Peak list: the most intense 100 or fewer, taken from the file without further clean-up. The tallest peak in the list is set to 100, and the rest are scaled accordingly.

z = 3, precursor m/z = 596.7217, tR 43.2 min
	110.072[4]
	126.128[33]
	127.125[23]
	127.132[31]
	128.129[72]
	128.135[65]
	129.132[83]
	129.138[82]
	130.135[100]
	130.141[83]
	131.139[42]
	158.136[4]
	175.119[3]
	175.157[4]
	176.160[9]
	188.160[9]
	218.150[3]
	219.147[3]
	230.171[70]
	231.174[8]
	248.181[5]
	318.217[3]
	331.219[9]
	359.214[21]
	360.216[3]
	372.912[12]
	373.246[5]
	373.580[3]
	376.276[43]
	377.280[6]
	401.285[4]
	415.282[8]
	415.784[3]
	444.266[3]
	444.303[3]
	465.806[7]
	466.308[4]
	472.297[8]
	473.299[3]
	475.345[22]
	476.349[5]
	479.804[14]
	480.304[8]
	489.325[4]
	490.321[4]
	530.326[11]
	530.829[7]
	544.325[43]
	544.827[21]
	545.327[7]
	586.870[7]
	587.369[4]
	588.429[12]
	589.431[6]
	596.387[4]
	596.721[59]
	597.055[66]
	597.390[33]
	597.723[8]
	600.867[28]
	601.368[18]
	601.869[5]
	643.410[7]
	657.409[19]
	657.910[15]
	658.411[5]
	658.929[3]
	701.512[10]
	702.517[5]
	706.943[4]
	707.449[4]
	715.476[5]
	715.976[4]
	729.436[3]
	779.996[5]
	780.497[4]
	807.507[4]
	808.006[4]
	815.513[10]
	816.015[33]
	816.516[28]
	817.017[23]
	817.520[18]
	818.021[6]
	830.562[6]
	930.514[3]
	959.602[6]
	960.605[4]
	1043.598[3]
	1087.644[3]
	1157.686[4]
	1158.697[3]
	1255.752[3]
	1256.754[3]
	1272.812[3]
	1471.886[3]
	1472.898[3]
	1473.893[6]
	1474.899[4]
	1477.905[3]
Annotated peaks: 376.276 (y1); 475.345 (y2); 588.429 (y3); 701.512 (y4); 830.562 (y5); 959.602 (y6); 658.929 (y7(2+)); 715.476 (y8(2+)); 359.214 (b1); 472.297 (b2); 415.282 (b3(2+)); 479.804 (b4(2+)); 1087.644 (b5); 544.325 (b5(2+)); 600.867 (b6(2+)); 657.409 (b7(2+)); 706.943 (b8(2+)); 331.219 (a1); 444.303 (a2); 596.721 (precursor(3+)); 729.436 (int(LK(tmt)EE)); 230.171 (cleaved tag); 126.128 (reporter ion); 127.125 (reporter ion); 127.132 (reporter ion); 128.129 (reporter ion); 128.135 (reporter ion); 129.132 (reporter ion); 129.138 (reporter ion); 130.135 (reporter ion); 130.141 (reporter ion); 131.139 (reporter ion); 231.174 (cleaved tag 13C); 360.216 (b1 13C); 377.280 (y1 13C); 415.784 (b3(2+) 13C); 473.299 (b2 13C); 476.349 (y2 13C); 480.304 (b4(2+) 13C); 544.827 (b5(2+) 13C); 545.327 (b5(2+) 13C2); 589.431 (y3 13C); 597.055 (precursor(3+) 13C); 597.390 (precursor(3+) 13C2); 597.723 (precursor(3+) 13C3); 601.368 (b6(2+) 13C); 601.869 (b6(2+) 13C2); 657.910 (b7(2+) 13C); 658.411 (b7(2+) 13C2); 702.517 (y4 13C); 707.449 (b8(2+) 13C); 715.976 (y8(2+) 13C); 960.605 (y6 13C)
Likeliest peptide: (tmt)-ELK(tmt)EELLVK(tmt)
Probability correct: 0.99
PTMs: a TMT 6/10/11-plex tag on the N-terminus, a TMT 6/10/11-plex tag on K3 and a TMT 6/10/11-plex tag on K9
Formula: C74[13C]12H149N14[15N]3O22
Calculated monoisotopic mass: 1787.1377 Da
Cleavages seen: 8 of 8
From protein: Microtubule-actin cross-linking factor 1, isoforms 1/2/3/4 (Macf1, Q9QXZ0)
Protein positions: 2222-2230
Taxon: Mus musculus
Measured neutral mass: 1787.143 Da
Order not fixed by the main ion series: none

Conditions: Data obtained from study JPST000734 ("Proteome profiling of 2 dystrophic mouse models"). Species of origin: Mus musculus. Peptides were generated by digestion with trypsin. Acquisition details: instrument Q Exactive, fragmentation HCD.